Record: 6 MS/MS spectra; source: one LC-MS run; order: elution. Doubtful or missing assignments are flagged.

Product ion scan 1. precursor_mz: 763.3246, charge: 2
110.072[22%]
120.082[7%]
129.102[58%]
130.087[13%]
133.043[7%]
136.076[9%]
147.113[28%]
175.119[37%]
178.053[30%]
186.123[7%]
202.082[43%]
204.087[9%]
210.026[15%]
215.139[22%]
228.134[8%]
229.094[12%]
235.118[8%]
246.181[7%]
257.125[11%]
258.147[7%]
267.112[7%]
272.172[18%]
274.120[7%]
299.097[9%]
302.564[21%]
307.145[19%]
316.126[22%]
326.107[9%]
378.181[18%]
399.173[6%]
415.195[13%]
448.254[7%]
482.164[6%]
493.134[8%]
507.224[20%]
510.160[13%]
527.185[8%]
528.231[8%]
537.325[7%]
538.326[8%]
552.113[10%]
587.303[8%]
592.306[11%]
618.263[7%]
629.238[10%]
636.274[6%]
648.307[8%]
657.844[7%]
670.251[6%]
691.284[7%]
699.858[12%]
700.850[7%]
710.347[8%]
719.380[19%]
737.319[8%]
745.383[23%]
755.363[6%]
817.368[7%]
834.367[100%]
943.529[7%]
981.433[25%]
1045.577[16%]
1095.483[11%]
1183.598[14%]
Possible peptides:
1. SNNNNFPTEEAC[Carbamidomethyl]K as its M+1 isotope (99%)
Monoisotopic mass: 1523.6311 Da; Share of listed intensity explained: 45%; Bonds covered: 11 of 12; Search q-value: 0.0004; Observed mass: 1524.635 Da (M+1 peak)
Fragment annotation:
834.37	y7
129.10	y1-H2O
202.08	b2
147.11	y1
981.43	y8
316.13	b3
507.22	y4
307.15	y2
378.18	y3
130.09	y1-NH3
1095.48	y9
299.10	b3-NH3
737.32	y6
527.19	b5-NH3
528.23	int PTEEA
691.28	b6
618.26	y5-H2O
120.08	imm(F)
133.04	imm(C(cam))
636.27	y5

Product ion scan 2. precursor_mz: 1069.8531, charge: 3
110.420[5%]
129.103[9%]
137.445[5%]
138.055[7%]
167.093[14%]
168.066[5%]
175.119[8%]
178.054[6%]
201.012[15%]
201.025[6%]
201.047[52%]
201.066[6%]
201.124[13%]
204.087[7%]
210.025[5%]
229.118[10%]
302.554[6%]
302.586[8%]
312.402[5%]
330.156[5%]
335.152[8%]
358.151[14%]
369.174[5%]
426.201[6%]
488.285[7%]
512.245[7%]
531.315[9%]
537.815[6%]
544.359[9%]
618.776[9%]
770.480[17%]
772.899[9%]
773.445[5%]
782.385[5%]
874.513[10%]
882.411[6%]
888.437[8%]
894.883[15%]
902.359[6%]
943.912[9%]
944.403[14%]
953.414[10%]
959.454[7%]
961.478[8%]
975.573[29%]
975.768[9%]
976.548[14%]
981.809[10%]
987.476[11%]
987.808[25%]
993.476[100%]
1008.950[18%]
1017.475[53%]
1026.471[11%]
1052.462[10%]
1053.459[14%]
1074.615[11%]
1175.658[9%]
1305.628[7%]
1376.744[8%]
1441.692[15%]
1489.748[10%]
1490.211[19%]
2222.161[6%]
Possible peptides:
1. VEPPSSGPTQEQGTSSSSSSNTVTTTQAGLKR as its M+1 isotope (85%)
2. none of these (15%)
Monoisotopic mass: 3205.5335 Da; Share of listed intensity explained: 30%; Bonds covered: 9 of 31; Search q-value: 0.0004; Observed mass: 3206.537 Da (M+1 peak)
Fragment annotation:
993.48	y30 3+
975.57	y9
201.12	a2
1074.62	y10
1489.75	y30 2+
229.12	b2
874.51	y8
544.36	y5
1175.66	y11
175.12	y1
1376.74	y13
1305.63	y26 2+
488.29	y9 2+
537.82	y10 2+

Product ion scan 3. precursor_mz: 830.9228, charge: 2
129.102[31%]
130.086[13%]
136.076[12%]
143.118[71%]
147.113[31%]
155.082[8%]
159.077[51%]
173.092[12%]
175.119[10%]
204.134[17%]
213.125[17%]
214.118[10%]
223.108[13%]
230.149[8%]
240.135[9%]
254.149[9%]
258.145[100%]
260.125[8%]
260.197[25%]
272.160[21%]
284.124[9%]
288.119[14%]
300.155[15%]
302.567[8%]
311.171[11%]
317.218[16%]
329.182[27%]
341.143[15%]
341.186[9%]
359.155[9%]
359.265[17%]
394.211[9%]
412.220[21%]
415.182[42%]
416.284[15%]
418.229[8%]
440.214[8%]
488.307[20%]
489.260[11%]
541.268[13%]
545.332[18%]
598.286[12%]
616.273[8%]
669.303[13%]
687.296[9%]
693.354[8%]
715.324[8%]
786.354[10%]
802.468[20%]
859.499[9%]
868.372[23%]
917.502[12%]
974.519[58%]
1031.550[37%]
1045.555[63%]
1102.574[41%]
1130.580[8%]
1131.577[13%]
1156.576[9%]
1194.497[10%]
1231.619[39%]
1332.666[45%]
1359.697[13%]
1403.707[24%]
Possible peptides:
1. TGVATE[Carbamidomethyl]AGDTNVEVLK (65%)
2. TGVATEAGD[Carbamidomethyl]TNVEVLK (5%)
3. none of these (30%)
The doubt is over which residue is modified.
Observed mass: 1659.831 Da
Fragment annotation, assuming the first:
258.15	b3
1045.56	y10
974.52	y9
159.08	b2
1332.67	y12
1231.62	y11
129.10	y1-H2O
147.11	y1
329.18	b4
260.20	y2
1403.71	y13
412.22	b5-H2O
272.16	int VAT
488.31	y4
802.47	y7
359.27	y3
288.12	int TE[Carbamidomethyl]
130.09	y1-NH3
598.29	b6-H2O
173.09	int AT
917.50	y8
311.17	b4-H2O
214.12	int NV
240.14	b3-H2O
254.15	int VAT-H2O
359.16	int ATE[Carbamidomethyl]
693.35	y13-H2O 2+
260.13	int TE[Carbamidomethyl]-CO
230.15	a3
155.08	int AT-H2O

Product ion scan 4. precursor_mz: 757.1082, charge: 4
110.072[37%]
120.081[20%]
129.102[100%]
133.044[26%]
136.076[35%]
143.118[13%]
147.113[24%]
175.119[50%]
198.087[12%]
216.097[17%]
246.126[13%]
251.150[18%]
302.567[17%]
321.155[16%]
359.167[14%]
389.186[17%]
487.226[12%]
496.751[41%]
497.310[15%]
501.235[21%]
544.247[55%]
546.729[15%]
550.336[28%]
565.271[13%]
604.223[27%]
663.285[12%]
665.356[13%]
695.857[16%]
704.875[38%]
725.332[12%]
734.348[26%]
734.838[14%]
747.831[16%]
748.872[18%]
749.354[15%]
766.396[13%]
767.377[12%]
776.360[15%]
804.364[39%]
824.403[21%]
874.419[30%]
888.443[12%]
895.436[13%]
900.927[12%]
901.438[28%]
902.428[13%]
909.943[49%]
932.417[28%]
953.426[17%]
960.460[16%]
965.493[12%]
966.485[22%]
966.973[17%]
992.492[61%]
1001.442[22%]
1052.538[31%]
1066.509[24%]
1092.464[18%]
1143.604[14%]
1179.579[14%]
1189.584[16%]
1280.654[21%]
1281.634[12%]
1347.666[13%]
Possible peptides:
1. RSDQGPYQC[Carbamidomethyl]IATNNAGTHSSNVDIYVR as its M+2 isotope (99%)
Monoisotopic mass: 3022.3951 Da; Share of listed intensity explained: 41%; Bonds covered: 15 of 26; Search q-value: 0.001; Observed mass: 3024.404 Da (M+2 peak)
Fragment annotation:
544.25	b5
175.12	y1
909.94	y17 2+
804.36	b7
110.07	imm(H)
136.08	imm(Y)
1052.54	y9
874.42	y16 2+
932.42	b8
901.44	y17-NH3 2+
550.34	y4
133.04	imm(C(cam))
966.49	y18 2+
1092.46	b9
1189.58	y10
321.16	b6 2+
546.73	b9 2+
359.17	b3
1347.67	y12
665.36	y5
487.23	b4
900.93	y17-H2O 2+

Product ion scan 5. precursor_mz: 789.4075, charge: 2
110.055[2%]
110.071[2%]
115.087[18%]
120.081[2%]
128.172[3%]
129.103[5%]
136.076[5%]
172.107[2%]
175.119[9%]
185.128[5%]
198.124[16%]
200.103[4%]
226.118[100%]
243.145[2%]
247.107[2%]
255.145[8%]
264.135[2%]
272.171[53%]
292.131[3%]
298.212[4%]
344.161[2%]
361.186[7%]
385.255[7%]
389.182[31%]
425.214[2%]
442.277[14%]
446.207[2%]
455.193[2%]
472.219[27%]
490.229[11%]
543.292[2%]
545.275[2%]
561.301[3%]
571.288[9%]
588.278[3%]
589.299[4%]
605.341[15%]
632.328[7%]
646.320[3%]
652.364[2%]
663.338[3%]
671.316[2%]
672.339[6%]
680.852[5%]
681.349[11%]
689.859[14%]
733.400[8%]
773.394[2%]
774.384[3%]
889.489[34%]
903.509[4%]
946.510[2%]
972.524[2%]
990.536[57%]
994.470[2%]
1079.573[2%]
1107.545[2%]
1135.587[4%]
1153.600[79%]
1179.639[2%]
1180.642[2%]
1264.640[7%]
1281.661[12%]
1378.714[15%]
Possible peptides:
1. [Carbamyl]-GVPQYTVGQYGIPR (85%)
2. none of these (15%)
Monoisotopic mass: 1576.7998 Da; Share of listed intensity explained: 81%; Bonds covered: 11 of 13; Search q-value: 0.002; Observed mass: 1576.800 Da
Fragment annotation:
226.12	int PQ
1153.60	y10
990.54	y9
272.17	y2
889.49	y8
389.18	int PQY
198.12	int PQ-CO
605.34	y5
1378.71	y12
442.28	y4
689.86	y12 2+
1281.66	y11
490.23	int PQYT
681.35	y12-NH3 2+
175.12	y1
733.40	y6
255.15	y2-NH3
1264.64	y11-NH3
632.33	y11-H2O 2+
385.26	y3
136.08	imm(Y)
680.85	y12-H2O 2+
1135.59	y10-H2O
589.30	int PQYTV
200.10	b2
292.13	int QY
646.32	int PQYTVG
588.28	b5
172.11	a2
264.14	int QY-CO
972.52	y9-H2O
773.39	y7-NH3
671.32	b6-H2O
425.21	b4

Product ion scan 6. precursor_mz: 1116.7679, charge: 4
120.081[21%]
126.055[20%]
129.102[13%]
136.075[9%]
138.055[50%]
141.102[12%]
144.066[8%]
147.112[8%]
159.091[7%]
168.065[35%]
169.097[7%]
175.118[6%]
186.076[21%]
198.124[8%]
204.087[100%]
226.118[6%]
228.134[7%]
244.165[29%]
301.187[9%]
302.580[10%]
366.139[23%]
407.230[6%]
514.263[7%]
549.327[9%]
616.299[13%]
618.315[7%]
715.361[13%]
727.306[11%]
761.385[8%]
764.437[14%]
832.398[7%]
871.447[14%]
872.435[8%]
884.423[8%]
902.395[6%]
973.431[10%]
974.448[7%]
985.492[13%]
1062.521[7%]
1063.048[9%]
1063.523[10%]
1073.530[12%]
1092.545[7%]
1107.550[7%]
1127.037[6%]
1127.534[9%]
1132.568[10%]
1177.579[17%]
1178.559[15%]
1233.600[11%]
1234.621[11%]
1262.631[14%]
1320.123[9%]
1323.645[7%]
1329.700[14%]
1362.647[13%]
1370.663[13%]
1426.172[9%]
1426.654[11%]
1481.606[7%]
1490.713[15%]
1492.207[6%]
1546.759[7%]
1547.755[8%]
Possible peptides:
1. WGPHGYGFAC[Carbamidomethyl]GSGFLQTDGLTENEISQNRPFYNPDTTSIK as its M+2 isotope (85%)
2. none of these (15%)
Monoisotopic mass: 4461.0397 Da; Share of listed intensity explained: 23%; Bonds covered: 12 of 39; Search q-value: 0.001; Observed mass: 4463.042 Da (M+2 peak)
Fragment annotation:
120.08	imm(F)
1177.58	y20 2+
1262.63	y22 2+
129.10	y1-H2O
1370.66	y24 2+
973.43	b9
136.08	imm(Y)
1127.53	y19 2+ 13C
1426.17	y25-NH3 2+
549.33	y5
1320.12	y23 2+
147.11	y1
884.42	y15 2+
1481.61	b14
159.09	imm(W)
832.40	y14-NH3 2+
1062.52	y18 2+
902.40	b8
1127.04	y19 2+

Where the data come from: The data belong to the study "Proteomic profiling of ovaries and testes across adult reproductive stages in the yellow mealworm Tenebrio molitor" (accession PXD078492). Sample source (organism): Tenebrio molitor. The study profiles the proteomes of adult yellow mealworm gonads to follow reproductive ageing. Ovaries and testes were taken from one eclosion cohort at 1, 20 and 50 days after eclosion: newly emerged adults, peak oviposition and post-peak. Experimental condition: material: ovary; time: 1 days post-eclosion. Cleaved with trypsin. Note that the data were acquired on Q Exactive HF with HCD fragmentation.